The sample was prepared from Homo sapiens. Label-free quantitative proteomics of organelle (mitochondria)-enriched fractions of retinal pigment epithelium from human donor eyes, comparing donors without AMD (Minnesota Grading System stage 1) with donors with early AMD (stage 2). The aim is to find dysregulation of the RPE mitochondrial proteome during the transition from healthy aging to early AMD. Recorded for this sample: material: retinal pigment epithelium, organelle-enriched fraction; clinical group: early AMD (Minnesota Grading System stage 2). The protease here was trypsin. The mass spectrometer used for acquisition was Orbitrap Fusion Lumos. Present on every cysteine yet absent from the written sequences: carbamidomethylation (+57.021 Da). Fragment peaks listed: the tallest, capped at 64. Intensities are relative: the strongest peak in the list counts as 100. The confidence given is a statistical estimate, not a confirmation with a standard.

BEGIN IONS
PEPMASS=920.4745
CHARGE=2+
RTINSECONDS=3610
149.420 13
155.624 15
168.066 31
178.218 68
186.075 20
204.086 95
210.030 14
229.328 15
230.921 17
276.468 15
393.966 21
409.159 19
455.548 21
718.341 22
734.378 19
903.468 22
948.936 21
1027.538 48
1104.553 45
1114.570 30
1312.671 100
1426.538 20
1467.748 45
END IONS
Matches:
#1 VSVSPGQASPLVTPEESR (0.60)
Peak identities: 1027.538: y(9), 1467.748: y(14), 1114.570: y(10), 718.341: y(6), 734.378: y(14)^2+